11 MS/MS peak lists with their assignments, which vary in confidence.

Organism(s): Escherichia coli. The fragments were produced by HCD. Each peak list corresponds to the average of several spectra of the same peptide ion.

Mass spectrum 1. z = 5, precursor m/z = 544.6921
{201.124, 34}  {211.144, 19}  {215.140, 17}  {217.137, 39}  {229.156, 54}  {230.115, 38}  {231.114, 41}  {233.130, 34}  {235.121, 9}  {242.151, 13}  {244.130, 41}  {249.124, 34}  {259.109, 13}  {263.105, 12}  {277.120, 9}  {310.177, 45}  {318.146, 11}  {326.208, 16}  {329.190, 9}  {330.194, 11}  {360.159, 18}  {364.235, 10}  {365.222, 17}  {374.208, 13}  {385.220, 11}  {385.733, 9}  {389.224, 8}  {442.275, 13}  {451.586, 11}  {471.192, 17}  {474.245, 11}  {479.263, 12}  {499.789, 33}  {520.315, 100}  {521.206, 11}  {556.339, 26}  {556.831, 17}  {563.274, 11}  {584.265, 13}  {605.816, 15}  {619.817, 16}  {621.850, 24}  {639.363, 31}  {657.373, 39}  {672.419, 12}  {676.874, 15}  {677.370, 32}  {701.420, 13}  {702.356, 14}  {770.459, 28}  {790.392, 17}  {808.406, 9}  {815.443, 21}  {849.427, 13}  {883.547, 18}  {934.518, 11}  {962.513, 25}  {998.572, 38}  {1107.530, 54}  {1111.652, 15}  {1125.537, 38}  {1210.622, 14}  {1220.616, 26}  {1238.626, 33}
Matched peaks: 310.18 (y2), 520.32 (y4), 657.37 (y5), 329.19 (y5++), 770.46 (y6), 385.73 (y6++), 883.55 (y7), 442.28 (y7++), 998.57 (y8), 499.79 (y8++), 1111.65 (y9), 259.11 (b2), 521.21 (b4), 790.39 (b6), 1107.53 (b9), 1220.62 (b10), 231.11 (a2), 318.15 (PYG internal), 364.24 (LLH internal), 374.21 (PIY internal), 385.22 (DLR internal), 474.25 (RPYG internal), 479.26 (DLLH internal)
Plausible peptides:
* E(-18.01)FFDLRPYGLIQM(+15.99)LDLLHPIYK: 0.99

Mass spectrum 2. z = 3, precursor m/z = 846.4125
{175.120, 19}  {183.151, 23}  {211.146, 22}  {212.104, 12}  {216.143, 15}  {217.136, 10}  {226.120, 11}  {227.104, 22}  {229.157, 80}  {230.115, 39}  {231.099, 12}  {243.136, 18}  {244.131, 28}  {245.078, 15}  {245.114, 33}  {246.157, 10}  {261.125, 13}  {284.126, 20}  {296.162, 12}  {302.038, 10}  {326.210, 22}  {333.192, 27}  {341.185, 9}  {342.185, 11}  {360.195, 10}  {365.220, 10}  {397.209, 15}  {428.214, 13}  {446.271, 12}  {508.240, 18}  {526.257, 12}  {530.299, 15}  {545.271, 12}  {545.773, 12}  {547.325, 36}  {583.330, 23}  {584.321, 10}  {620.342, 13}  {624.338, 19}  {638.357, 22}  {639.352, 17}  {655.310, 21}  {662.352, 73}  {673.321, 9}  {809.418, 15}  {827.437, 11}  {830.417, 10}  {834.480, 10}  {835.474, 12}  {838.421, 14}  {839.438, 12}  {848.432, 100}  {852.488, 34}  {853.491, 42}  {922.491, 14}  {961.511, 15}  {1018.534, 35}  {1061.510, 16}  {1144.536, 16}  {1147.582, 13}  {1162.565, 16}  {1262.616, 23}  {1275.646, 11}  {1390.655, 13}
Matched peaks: 175.12 (y1), 246.16 (y2), 333.19 (y3), 446.27 (y4), 547.33 (y5), 662.35 (y6), 848.43 (y7), 961.51 (y8), 1018.53 (y9), 1147.58 (y10), 1262.62 (y11), 809.42 (y21+++), 296.16 (b3), 526.26 (b5), 673.32 (b6), 1061.51 (b9), 1162.57 (b10), 1275.65 (b11), 1390.66 (b12), 530.30 (y5-NH3), 830.42 (y7-H2O), 508.24 (b5-H2O), 655.31 (b6-H2O), 1144.54 (b10-H2O), 231.10 (ET internal), 243.14 (LE internal), 245.08 (DE internal)
Plausible peptides:
* E(-18.01)ALETFMKETIDEGLWDTLSAR: 0.99

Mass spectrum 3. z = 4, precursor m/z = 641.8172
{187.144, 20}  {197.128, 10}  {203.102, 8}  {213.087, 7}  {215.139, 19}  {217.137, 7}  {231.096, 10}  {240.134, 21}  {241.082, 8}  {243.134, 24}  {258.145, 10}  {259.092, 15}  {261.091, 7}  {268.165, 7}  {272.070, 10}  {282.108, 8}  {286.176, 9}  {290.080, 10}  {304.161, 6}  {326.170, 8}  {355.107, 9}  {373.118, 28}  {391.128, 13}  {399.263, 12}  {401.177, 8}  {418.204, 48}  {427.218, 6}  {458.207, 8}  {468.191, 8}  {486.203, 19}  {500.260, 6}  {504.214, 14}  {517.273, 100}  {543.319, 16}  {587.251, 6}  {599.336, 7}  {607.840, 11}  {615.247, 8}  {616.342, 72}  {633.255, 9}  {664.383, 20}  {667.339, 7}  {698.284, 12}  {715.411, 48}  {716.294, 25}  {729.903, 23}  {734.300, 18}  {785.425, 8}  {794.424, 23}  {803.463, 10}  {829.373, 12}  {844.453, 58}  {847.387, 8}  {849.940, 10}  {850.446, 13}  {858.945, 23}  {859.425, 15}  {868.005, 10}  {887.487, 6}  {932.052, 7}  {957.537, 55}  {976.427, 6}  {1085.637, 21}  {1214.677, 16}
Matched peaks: 304.16 (y2), 290.08 (b2), 391.13 (b3), 504.21 (b4), 633.26 (b5), 734.30 (b6), 847.39 (b7), 976.43 (b8), 401.18 (y3-H2O), 272.07 (b2-H2O), 373.12 (b3-H2O), 486.20 (b4-H2O), 615.25 (b5-H2O), 716.29 (b6-H2O), 829.37 (b7-H2O)
Plausible peptides:
* EC(+57.02)TLETLEEMLEKLEVVVN(+0.98)ER: 0.90

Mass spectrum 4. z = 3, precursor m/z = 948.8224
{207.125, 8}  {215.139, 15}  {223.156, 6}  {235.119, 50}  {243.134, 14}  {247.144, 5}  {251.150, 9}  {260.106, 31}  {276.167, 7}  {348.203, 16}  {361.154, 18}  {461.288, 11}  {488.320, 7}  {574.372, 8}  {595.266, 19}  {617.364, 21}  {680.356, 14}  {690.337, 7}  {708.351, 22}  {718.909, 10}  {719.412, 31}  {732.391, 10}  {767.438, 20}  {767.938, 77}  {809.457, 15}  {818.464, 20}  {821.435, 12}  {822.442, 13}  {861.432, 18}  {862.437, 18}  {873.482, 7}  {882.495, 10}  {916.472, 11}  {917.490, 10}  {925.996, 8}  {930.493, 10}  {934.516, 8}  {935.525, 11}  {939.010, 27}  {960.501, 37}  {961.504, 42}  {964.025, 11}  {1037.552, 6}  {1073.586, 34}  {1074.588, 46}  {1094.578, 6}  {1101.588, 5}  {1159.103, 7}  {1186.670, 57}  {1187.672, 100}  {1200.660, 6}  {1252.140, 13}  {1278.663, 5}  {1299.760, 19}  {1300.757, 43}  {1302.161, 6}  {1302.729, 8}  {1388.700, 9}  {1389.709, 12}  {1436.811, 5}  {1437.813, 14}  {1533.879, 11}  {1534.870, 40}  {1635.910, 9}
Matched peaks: 882.50 (y16++), 964.03 (y17++), 1037.55 (y18++), 1094.58 (y19++), 1159.10 (y20++), 1252.14 (y22++), 243.13 (b2), 873.48 (y16-H2O++), 215.14 (a2)
Plausible peptides:
* ELVGEENFYTGIAHGEQERLQLALK: 0.90

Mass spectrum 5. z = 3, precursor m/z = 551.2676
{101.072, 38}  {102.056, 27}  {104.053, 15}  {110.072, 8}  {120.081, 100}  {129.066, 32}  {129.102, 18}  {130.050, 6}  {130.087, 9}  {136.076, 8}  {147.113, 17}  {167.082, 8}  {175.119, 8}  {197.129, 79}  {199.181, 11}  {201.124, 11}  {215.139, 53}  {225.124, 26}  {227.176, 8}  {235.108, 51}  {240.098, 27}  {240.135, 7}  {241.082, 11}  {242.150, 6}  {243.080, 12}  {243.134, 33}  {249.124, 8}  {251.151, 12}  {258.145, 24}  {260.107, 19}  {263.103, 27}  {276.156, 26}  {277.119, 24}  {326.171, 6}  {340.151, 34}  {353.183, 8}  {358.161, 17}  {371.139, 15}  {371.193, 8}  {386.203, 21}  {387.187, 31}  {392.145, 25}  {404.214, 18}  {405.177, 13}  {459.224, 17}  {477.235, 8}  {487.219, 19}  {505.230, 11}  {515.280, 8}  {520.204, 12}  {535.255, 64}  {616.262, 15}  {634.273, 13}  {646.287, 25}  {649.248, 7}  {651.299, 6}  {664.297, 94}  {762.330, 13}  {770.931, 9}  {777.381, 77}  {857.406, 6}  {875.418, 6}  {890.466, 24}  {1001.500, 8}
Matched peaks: 147.11 (y1), 276.16 (y2), 404.21 (y3), 535.26 (y4), 664.30 (y5), 777.38 (y6), 890.47 (y7), 243.13 (b2), 358.16 (b3), 505.23 (b4), 634.27 (b5), 762.33 (b6), 875.42 (b7), 129.10 (y1-H2O), 130.09 (y1-NH3), 258.15 (y2-H2O), 386.20 (y3-H2O), 387.19 (y3-NH3), 646.29 (y5-H2O), 1001.50 (y8-NH3), 225.12 (b2-H2O), 340.15 (b3-H2O), 487.22 (b4-H2O), 616.26 (b5-H2O), 857.41 (b7-H2O), 102.06 (a1), 215.14 (a2), 477.24 (a4), 199.18 (LL-CO internal), 227.18 (LL internal), 235.11 (DF-CO internal), 242.15 (QL internal), 249.12 (FE-CO internal), 260.11 (MQ internal), 263.10 (DF internal), 277.12 (FE internal), 353.18 (EQL-H2O internal), 371.19 (EQL internal), 392.15 (DFE internal), 405.18 (FEQ internal), 520.20 (DFEQ internal), 101.07 (immonium Q), 104.05 (immonium M), 120.08 (immonium F)
Plausible peptides:
* EIDFEQLLEMQEK: 0.99

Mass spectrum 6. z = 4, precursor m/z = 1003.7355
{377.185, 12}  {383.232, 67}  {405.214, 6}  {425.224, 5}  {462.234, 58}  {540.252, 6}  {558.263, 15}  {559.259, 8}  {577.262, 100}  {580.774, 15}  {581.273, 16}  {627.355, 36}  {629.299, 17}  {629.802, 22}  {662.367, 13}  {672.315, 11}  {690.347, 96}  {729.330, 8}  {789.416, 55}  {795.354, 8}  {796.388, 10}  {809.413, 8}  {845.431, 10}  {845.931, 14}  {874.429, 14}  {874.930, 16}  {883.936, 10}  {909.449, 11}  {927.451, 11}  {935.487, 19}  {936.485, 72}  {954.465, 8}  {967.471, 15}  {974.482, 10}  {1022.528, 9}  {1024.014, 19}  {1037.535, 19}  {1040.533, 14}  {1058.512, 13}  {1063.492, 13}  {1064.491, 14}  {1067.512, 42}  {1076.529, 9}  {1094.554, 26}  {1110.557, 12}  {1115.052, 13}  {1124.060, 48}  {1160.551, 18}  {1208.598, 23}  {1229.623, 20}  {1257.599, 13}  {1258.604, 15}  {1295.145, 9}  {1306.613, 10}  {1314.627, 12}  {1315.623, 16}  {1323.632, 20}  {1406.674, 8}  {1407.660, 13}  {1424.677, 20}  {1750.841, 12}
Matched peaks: 405.21 (y3), 462.23 (y4), 577.26 (y5), 690.35 (y6), 789.42 (y7), 936.49 (y8), 1037.54 (y9), 1094.55 (y10), 1208.60 (y11), 1323.63 (y12), 1424.68 (y13), 927.45 (b9), 1040.53 (b10), 974.48 (b17++), 1067.51 (b19++), 1124.06 (b20++), 1306.61 (y12-NH3), 1406.67 (y13-H2O), 1407.66 (y13-NH3), 874.43 (y16-H2O++), 1022.53 (b10-H2O), 1058.51 (b19-H2O++), 1115.05 (b20-H2O++), 558.26 (PLMTD internal), 672.32 (PLMTDN internal), 559.26 (PLMTD internal iso1), 874.93 (y16-H2O++ iso1)
Plausible peptides:
* EAPEGTVKDIKEQEVYMGEIPLMTDNGTFVIN(+0.98)GTER: 0.90

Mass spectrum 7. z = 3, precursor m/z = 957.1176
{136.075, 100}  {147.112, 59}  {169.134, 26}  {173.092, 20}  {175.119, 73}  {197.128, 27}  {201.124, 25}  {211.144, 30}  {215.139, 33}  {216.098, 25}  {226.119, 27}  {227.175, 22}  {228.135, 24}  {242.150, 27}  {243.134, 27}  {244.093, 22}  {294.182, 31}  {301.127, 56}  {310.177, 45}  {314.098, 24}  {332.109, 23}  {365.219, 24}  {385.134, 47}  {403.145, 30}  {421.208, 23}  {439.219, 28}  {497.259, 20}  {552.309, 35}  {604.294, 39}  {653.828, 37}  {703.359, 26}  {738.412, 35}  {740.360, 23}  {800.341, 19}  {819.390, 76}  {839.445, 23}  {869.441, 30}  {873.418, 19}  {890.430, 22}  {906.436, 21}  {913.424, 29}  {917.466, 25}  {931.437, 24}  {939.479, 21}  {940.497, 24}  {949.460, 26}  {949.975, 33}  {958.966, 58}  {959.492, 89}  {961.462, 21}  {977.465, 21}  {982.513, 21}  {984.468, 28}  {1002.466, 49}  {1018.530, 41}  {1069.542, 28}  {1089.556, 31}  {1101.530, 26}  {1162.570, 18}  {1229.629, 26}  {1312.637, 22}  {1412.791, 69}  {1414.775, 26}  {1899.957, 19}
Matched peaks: 147.11 (y1), 310.18 (y2), 439.22 (y3), 552.31 (y4), 738.41 (y6), 800.34 (b7), 913.42 (b8), 984.47 (b9), 421.21 (y3-H2O), 197.13 (a2), 228.14 (AVG internal), 314.10 (N(+0.98)ES-H2O internal), 332.11 (N(+0.98)ES internal), 136.08 (immonium Y)
Plausible peptides:
* E(-18.01)LGMHSYLAVGQGSQN(+0.98)ESLM(+15.99)SVIEYK: 0.80
* E(-18.01)LGM(+15.99)HSYLAVGQGSQN(+0.98)ESLMSVIEYK: 0.10

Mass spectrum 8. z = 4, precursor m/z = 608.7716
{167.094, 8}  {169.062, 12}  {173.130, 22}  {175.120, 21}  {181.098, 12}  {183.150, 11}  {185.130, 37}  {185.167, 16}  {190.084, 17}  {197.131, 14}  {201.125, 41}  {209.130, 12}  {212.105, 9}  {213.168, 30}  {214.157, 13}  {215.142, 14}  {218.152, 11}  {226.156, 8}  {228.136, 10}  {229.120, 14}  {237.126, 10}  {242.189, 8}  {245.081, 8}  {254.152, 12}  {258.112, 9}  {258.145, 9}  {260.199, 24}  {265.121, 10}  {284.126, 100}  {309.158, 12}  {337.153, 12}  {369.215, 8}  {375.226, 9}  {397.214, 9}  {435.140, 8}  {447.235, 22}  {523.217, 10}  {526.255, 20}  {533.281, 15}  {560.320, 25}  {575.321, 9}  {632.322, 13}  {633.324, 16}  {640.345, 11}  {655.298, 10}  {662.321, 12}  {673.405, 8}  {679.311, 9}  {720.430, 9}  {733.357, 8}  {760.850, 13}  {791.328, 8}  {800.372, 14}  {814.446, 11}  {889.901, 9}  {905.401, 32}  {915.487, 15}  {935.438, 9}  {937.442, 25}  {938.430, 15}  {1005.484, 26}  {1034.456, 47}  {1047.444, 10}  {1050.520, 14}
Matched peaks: 640.35 (y6), 800.37 (y7), 937.44 (y8), 1050.52 (y9), 679.31 (y11++), 760.85 (y12++), 889.90 (y14++), 258.11 (b3), 169.06 (b2-H2O), 337.15 (b4-H2O), 523.22 (b6-H2O), 938.43 (y8 iso1)
Plausible peptides:
* EGAPADLEEYC(+57.02)FIHC(+57.02)HGELKG: 0.90

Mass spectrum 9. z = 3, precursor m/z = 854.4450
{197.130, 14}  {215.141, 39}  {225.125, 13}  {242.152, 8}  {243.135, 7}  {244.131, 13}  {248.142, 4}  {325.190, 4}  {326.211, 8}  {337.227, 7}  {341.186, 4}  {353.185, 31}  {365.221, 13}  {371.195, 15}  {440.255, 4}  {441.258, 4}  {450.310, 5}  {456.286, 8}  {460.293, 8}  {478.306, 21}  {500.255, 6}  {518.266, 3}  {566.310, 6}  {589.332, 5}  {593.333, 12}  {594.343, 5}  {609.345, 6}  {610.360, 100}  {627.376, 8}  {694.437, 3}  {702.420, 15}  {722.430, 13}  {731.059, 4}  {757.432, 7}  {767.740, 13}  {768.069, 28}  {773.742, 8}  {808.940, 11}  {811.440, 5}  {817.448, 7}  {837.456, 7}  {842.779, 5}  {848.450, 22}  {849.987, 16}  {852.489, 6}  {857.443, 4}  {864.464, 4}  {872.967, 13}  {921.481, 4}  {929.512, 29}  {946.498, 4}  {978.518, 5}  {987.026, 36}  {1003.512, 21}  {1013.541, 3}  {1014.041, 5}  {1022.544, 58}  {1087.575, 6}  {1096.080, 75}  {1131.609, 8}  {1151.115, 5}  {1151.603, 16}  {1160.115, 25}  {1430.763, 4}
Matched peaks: 460.29 (y4), 589.33 (y5), 702.42 (y6), 817.45 (y7), 946.50 (y8), 1003.51 (y9), 1131.61 (y10), 566.31 (y10++), 808.94 (y14++), 929.51 (y16++), 1022.54 (y18++), 1096.08 (y19++), 731.06 (y19+++), 1160.12 (y20++), 773.74 (y20+++), 811.44 (y21+++), 243.14 (b2), 371.20 (b3), 518.27 (b4), 1013.54 (y18-H2O++), 1014.04 (y18-NH3++), 1087.58 (y19-NH3++), 1151.12 (y20-H2O++), 1151.60 (y20-NH3++), 225.13 (b2-H2O), 353.19 (b3-H2O), 500.26 (b4-H2O), 215.14 (a2), 848.45 (precursor-H2O+++), 242.15 (LQ internal)
Plausible peptides:
* ELQFADLQSRLEKGEDLEATIR: 0.99

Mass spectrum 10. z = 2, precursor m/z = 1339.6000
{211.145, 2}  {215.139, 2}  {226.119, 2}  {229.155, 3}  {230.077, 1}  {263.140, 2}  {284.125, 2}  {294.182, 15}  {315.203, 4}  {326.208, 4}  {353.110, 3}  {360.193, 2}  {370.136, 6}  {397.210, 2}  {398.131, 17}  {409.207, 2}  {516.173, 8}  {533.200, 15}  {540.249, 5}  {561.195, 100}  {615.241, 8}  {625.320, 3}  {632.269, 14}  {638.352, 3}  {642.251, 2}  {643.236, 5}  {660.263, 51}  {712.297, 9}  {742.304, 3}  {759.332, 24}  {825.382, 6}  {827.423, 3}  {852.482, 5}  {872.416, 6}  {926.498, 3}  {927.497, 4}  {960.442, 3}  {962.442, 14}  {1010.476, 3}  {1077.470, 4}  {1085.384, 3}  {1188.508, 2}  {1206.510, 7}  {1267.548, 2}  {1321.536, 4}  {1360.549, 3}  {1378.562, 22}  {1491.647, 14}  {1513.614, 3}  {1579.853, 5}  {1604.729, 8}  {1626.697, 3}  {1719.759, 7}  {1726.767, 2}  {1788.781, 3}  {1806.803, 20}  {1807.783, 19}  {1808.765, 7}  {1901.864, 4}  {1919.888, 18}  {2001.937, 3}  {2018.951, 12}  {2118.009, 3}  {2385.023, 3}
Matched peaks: 294.18 (y2), 409.21 (y3), 540.25 (y4), 712.30 (y6), 825.38 (y7), 962.44 (y8), 1077.47 (y9), 1206.51 (y10), 1321.54 (y11), 1378.56 (y12), 1491.65 (y13), 1604.73 (y14), 1719.76 (y15), 1806.80 (y16), 1919.89 (y17), 960.44 (y17++), 2018.95 (y18), 2118.01 (y19), 398.13 (b4), 561.20 (b5), 660.26 (b6), 759.33 (b7), 872.42 (b8), 2385.02 (b22), 1188.51 (y10-H2O), 1360.55 (y12-H2O), 1788.78 (y16-H2O), 1901.86 (y17-H2O), 642.25 (b6-H2O), 643.24 (b6-NH3), 742.30 (b7-NH3), 370.14 (a4), 533.20 (a5), 632.27 (a6), 230.08 (DN internal), 263.14 (YV internal), 1807.78 (y16 iso1), 1808.77 (y16 iso2)
Plausible peptides:
* E(-18.01)GDNYVVLSDILGDEDHLGDMDFK: 0.99

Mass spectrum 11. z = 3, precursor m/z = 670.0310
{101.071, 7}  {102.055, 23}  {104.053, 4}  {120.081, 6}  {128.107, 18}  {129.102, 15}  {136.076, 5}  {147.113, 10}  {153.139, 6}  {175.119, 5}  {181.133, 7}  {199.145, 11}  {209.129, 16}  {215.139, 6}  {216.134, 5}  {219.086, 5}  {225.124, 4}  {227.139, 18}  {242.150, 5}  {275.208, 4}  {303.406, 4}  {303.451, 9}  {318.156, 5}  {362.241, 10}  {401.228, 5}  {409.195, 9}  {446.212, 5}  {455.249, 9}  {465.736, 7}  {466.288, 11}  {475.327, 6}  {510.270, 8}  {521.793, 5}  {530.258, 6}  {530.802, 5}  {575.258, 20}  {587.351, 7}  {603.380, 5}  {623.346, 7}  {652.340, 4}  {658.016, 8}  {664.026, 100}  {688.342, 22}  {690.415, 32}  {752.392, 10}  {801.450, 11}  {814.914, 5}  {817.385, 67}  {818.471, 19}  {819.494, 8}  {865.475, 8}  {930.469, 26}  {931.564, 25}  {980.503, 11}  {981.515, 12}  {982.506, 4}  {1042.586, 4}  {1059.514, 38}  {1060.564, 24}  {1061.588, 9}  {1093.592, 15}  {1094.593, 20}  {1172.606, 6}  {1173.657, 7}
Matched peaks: 175.12 (y1), 510.27 (y4), 623.35 (y5), 752.39 (y6), 865.48 (y7), 980.50 (y8), 1093.59 (y9), 801.45 (y14-NH3++), 225.12 (b2-H2O), 102.06 (a1), 215.14 (a2), 664.03 (precursor-H2O+++), 104.05 (immonium M), 136.08 (immonium Y), 981.52 (y8 iso1), 982.51 (y8 iso2), 1094.59 (y9 iso1)
Plausible peptides:
* ELM(+15.99)NVKLALDIEIATYR: 0.90